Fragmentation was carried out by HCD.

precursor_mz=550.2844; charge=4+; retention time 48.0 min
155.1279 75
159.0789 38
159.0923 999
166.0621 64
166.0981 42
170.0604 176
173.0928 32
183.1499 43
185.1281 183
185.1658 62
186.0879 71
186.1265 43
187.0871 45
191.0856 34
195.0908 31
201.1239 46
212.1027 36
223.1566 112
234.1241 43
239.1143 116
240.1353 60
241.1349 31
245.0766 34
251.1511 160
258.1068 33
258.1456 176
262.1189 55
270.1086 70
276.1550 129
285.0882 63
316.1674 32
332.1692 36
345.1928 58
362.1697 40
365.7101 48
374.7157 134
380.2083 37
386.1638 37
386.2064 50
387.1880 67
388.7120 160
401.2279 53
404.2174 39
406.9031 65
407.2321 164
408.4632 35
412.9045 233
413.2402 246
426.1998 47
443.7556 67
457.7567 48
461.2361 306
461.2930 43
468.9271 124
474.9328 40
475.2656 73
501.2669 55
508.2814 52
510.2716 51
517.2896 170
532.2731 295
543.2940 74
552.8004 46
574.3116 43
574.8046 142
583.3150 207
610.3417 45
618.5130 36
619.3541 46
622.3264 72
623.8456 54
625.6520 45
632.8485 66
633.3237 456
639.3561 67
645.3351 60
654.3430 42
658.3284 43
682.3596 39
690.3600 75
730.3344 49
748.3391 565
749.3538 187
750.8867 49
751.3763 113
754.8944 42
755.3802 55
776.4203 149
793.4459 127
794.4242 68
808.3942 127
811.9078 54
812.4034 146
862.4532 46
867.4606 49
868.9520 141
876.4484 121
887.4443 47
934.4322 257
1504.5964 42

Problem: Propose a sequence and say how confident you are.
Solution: HTNRGPIKFNVWDTAGQEK [0.99]

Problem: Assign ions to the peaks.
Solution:
276.1550 y2
404.2174 y3
461.2361 y4
532.2731 y5
633.3237 y6
748.3391 y7
934.4322 y8
239.1143 b2
332.1692 b6++
776.4203 b7
388.7120 b7++
583.3150 b10++
632.8485 b11++
258.1456 y2-H2O
386.2064 y3-H2O
387.1880 y3-NH3
730.3344 y7-H2O
443.7556 b8-H2O++
517.2896 b9-H2O++
574.3116 b10-H2O++
574.8046 b10-NH3++
623.8456 b11-H2O++
173.0928 internal-TA
186.0879 internal-GQ
234.1241 internal-FN-CO
258.1068 internal-QE
262.1189 internal-FN
159.0923 immonium W

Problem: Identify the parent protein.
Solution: GTP-binding nuclear protein Ran (RAN, P62826), residues 53 to 71.

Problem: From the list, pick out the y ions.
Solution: y2, y3, y4, y5, y6, y7 and y8.

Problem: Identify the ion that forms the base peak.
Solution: m/z 159.0923 is identified as immonium W, representing the immonium ion of tryptophan.